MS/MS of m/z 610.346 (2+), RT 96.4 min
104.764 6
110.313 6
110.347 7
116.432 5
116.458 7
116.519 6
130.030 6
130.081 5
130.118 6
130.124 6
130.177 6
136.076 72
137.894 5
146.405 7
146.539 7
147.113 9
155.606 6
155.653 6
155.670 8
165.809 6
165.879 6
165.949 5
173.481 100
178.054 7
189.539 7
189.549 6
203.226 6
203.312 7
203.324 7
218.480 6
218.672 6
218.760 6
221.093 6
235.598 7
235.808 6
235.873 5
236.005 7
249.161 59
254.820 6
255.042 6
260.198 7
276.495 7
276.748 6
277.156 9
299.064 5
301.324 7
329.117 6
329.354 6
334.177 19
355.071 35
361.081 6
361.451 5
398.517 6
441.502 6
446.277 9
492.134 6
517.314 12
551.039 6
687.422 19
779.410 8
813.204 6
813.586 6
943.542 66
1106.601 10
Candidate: IYGAQGLAWIK (99%)
Mods: none
Formula: C59H90N14O14
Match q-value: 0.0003
Protein's organism: Nitratidesulfovibrio vulgaris
Stretches of unproven order: A4-Q5, G6-L7
Annotated peaks: [(147.113, "y1"), (260.198, "y2"), (446.277, "y3"), (517.314, "y4"), (687.422, "y6"), (943.542, "y9"), (1106.601, "y10"), (277.156, "b2"), (334.177, "b3"), (249.161, "a2"), (136.076, "immonium Y")]

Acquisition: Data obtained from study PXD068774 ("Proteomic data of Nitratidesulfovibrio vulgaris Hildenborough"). The sample comes from Nitratidesulfovibrio vulgaris str. Hildenborough. Proteins were proteolysed with trypsin. Acquisition: HCD on Orbitrap Fusion.